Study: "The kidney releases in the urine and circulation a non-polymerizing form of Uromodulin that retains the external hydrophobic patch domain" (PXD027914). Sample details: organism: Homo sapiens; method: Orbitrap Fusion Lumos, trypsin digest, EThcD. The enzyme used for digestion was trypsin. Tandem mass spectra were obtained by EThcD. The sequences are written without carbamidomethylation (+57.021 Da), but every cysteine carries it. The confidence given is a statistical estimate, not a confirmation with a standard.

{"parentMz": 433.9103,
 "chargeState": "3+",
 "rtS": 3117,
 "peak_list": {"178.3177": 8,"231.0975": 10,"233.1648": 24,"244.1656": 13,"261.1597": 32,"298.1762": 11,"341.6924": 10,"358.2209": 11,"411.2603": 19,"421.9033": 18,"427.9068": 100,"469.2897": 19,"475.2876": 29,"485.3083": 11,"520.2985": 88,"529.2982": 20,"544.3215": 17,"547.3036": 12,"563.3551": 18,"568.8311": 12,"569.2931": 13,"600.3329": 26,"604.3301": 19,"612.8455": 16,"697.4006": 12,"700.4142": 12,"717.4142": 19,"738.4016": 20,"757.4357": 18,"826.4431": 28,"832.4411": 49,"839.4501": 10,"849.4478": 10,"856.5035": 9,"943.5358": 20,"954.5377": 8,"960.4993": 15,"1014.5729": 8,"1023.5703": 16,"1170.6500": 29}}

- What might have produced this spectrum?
  ELSKELDQLPK 99%

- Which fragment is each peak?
  244.17 y2
341.69 b6-H2O++
427.91 precursor-H2O+++
469.29 z4
475.29 c4
485.31 y4
529.30 y9++
569.29 b5-H2O
600.33 y5
604.33 c5
697.40 z6
717.41 c6
826.44 z7
832.44 c7
954.54 z8
960.50 c8

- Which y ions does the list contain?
  y2, y4, y5 and y9.

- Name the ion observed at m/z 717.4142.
  The signal at m/z 717.4142 is annotated c6: the first 6 residues (ELSKEL), charge 1+.

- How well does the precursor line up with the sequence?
  The calculated m/z is 433.9100, so the error is +0.7 ppm.

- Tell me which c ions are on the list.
  c4, c5, c6, c7 and c8.